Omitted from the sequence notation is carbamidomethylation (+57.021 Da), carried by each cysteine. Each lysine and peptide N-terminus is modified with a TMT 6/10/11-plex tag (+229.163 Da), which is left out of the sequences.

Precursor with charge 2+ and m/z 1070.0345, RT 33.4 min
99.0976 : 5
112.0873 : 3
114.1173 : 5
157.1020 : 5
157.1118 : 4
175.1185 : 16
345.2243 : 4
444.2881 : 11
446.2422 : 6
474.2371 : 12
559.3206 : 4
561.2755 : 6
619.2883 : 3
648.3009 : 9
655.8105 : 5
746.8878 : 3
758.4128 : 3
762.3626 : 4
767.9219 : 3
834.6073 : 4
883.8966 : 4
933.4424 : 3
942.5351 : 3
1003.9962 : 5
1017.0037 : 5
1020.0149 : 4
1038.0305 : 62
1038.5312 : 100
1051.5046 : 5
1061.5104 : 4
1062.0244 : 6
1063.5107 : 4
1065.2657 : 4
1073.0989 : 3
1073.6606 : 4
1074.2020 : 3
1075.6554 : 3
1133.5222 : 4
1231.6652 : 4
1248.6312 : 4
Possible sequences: {"DESSPYAAM(+15.99)LAAQDVAVR": "near certain, 99%"}
Monoisotopic mass: 2138.0517 Da | Mass error: +1.3 ppm | From protein: Ribosomal protein (HaLaN_06553, A0A699Z6L1) | Neutral mass: 2138.054 Da | Order not fixed by the main ion series: D1-E2, P5-Y6, A7-M9, L10-A11, A12-Q13, A16-V17
Peak annotations: 1038.5312 p-CH4SO²⁺ isotope; 1038.0305 p-CH4SO²⁺; 175.1185 y1; 474.2371 b2; 444.2881 y4; 648.3009 b4; 446.2422 a2; 561.2755 b3; 345.2243 y3; 559.3206 y5; 1061.5104 p-NH3²⁺; 1231.6652 y12; 1133.5222 b9-CH4SO; 112.0873 immonium R-NH3; 758.4128 y7; 942.5351 y9

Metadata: The sample: organism: Haematococcus pluvialis; material: extracellular vesicles from culture medium; treatment: high light (350 µmol/m2/s) and sodium acetate (45 mM) stress; extract: exosome protein extraction kit, tryptic peptides; method: TMT labelling, HPLC fractionation, LC-MS/MS. The protease here was trypsin.